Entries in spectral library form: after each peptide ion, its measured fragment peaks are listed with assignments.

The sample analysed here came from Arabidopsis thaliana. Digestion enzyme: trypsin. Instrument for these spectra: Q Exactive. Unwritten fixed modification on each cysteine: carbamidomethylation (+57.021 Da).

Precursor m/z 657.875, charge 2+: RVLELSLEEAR
649.3575 100 precursor-NH3++
698.4197 8 b6
704.3572 7 y6
773.4109 16
811.5068 10 b7
817.4454 14 y7
912.5526 6 a8
940.5484 28 b8
946.4853 9 y8
1041.5961 22 a9
1052.5573 7 b9-NH3
1059.5723 19 y9
1069.5918 76 b9
1140.6288 16 b10
1158.6404 32 y10
1255.6886 17
Estimated confidence: 0.99

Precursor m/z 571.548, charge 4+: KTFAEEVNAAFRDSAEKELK
442.2802 12
448.2454 5
517.3290 5 y4
530.3378 3
553.2753 5
559.2826 8 b5-H2O
577.3032 17 b5
596.3519 15
601.9872 8
605.3437 9
611.8266 22 y10++
616.0669 8
620.0164 20
638.3428 5 y11-H2O++
647.3494 47 y11++
651.3390 7
653.3351 4
658.3497 8
666.8264 8
682.8641 51 b12++
688.3320 10 b6-H2O
696.0428 14
706.3435 48 b6
724.8661 7
731.3756 23 y13-NH3++
739.8852 100 y13++
745.3741 15
750.4045 23
780.8934 6 y14-NH3++
787.4070 9 b7-H2O
789.4197 22 y14++
793.4175 24
796.7546 9
801.4615 6
805.4158 14 b7
821.0986 8
842.7666 4
845.4277 8 y15-NH3++
847.4440 9
853.9398 8 y15++
905.4452 4
918.4591 16 y16++
919.4505 8 b8
945.4636 13 y17-NH3++
953.9803 12 y17++
962.4377 14
1090.5435 8
1219.5753 9
Estimated confidence: 0.99

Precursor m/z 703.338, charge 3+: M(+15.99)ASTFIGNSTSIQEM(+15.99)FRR
417.1805 3
490.2376 2
536.2169 2 b5-H2O
544.2911 2
560.3224 4
569.2852 2
592.3003 4 y9++
603.3142 5 b6-CH4SO
625.3265 3 y4
636.3228 6
654.3288 5 y17+++
660.8391 7 y11-CH4SO++
669.9900 2
676.3334 2
682.0082 9 precursor-CH4SO+++
689.3492 53 y12-CH4SO++
692.8368 7 y11++
698.0009 3
712.3424 5 y12-H2O++
715.4177 11
721.3464 60 y12++
737.3563 3
745.8950 49 y13-CH4SO++
759.3867 5
766.3661 6
770.3635 3
777.8898 41 y13++
797.4041 3
801.4014 4
807.4276 2
819.4261 40 y14-CH4SO++
832.3980 3
843.4229 3
851.4244 48 y14++
854.3992 7
861.4389 5
865.3894 3
867.4180 5
869.9512 62 y15-CH4SO++
872.4547 5
877.4159 7
879.4360 6
891.4554 4
892.9505 5 y15-H2O++
895.4559 12
901.9495 51 y15++
904.4634 19
913.4670 100 y16-CH4SO++
927.4543 17
936.4576 14 y16-H2O++
945.4662 75 y16++
948.9862 25 y17-CH4SO++
953.9780 13
954.4741 17
980.9792 23 y17++
985.9713 23
1030.4843 4
Estimated confidence: 0.99